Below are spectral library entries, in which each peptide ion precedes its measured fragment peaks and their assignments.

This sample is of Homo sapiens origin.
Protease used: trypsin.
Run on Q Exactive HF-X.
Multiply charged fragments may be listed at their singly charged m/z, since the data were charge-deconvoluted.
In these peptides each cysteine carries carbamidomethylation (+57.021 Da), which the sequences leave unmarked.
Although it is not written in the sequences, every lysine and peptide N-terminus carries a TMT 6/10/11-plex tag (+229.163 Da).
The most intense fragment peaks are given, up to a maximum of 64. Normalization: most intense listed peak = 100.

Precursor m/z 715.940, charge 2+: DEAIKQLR
110.071	2	?
155.126	2	?
156.123	2	?
158.130	1	?
158.136	2	?
173.150	2	?
175.119	10	y1
175.157	1	?
176.160	1	?
188.160	2	?
230.171	18	whole tag
248.181	2	?
273.213	2	?
345.198	5	b1
376.277	3	?
446.246	2	a2
473.329	1	?
474.241	4	b2
490.364	2	?
545.278	4	b3
652.352	3	?
658.362	2	b4
706.938	2	precursor-H2O++
773.523	1	y4
929.561	2	?
957.642	5	y6
1015.620	2	b5
1086.686	14	y7
1099.636	2	?
1115.685	2	a6
1143.680	6	b6
1184.688	2	?
1201.714	3	?
1213.717	2	?
1228.770	2	a7
1255.722	4	?
1256.773	2	b7
1257.729	6	?
1272.747	14	?
1274.754	26	?
1274.771	7	?
1370.844	9	?
1388.855	2	?
1396.825	1	?
1413.851	18	?
1430.878	100	precursor
Estimated confidence: very strong

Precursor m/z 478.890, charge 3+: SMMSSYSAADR
102.055	21	?
104.053	12	M immonium
110.072	58	?
112.087	5	R-NH3 immonium
115.087	5	?
119.049	5	?
120.081	17	?
136.076	77	Y immonium
141.066	18	?
158.093	11	y1-NH3
159.077	21	?
173.150	6	?
175.119	43	y1
176.160	5	?
187.072	12	?
188.160	5	?
223.108	8	?
230.171	92	whole tag
232.141	5	?
248.181	5	?
273.120	8	y2-NH3
315.260	4	?
317.203	20	b1
343.256	11	?
344.157	4	y3-NH3
360.246	5	?
361.184	11	y3
376.277	28	?
386.261	5	?
414.293	10	?
420.249	8	a2
432.221	14	y4
448.244	35	b2
457.299	12	?
473.330	12	?
490.320	12	?
503.267	5	?
519.254	30	y5
542.351	5	?
551.289	5	a3
579.285	15	b3
600.393	9	?
640.418	11	?
648.307	11	b4-H2O
660.482	12	?
666.317	12	b4
682.317	5	y6
688.477	24	?
691.400	5	?
725.355	5	a5
735.339	8	b5-H2O
753.350	5	b5
797.542	100	?
825.536	74	?
928.582	17	?
956.584	7	?
973.620	19	?
984.590	6	?
991.635	6	?
1001.617	19	?
1085.703	5	?
1088.687	10	?
1192.684	5	?
1214.746	5	?
Estimated confidence: very strong